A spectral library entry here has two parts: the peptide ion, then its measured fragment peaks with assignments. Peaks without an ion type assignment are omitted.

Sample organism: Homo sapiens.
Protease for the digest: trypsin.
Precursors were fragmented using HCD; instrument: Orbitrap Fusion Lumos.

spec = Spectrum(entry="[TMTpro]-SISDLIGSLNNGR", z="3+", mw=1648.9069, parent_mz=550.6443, peaks=[
    (158.092, 3, "y1-NH3"),
    (175.119, 3, "y1"),
    (203.066, 2, "SD internal"),
    (232.140, 2, "y2"),
    (329.156, 3, "y3-NH3"),
    (346.183, 3, "y3"),
    (392.246, 10, "b1"),
    (443.199, 3, "y4-NH3"),
    (460.226, 13, "y4"),
    (505.331, 9, "b2"),
    (573.310, 7, "y5"),
    (574.351, 2, "b3-H2O"),
    (592.363, 5, "b3"),
    (660.342, 16, "y6"),
    (689.379, 4, "b4-H2O"),
    (699.353, 6, "y7-H2O"),
    (700.339, 4, "y7-NH3"),
    (707.389, 100, "b4"),
    (717.363, 88, "y7"),
    (792.478, 4, "a5"),
    (812.434, 3, "y8-H2O"),
    (820.474, 40, "b5"),
    (830.447, 18, "y8"),
    (933.557, 2, "b6")
])
Certainty: 0.99

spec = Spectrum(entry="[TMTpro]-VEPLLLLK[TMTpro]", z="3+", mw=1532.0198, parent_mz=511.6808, peaks=[
    (199.180, 11, "LL-CO internal"),
    (227.102, 2, "EP internal"),
    (227.175, 2, "LL internal"),
    (282.705, 2, "y2(2+)"),
    (305.214, 5, "intact tag"),
    (324.228, 1, "PLL internal"),
    (376.288, 3, "a1"),
    (404.283, 20, "b1"),
    (451.320, 79, "y1"),
    (505.329, 2, "a2"),
    (515.316, 1, "b2-H2O"),
    (533.325, 78, "b2"),
    (546.393, 1, "y2-H2O"),
    (564.404, 65, "y2"),
    (630.378, 13, "b3"),
    (677.488, 24, "y3"),
    (715.467, 18, "a4"),
    (725.452, 3, "b4-H2O"),
    (743.462, 100, "b4"),
    (790.572, 6, "y4"),
    (828.552, 7, "a5"),
    (856.546, 42, "b5"),
    (969.630, 4, "b6")
])
Certainty: 0.99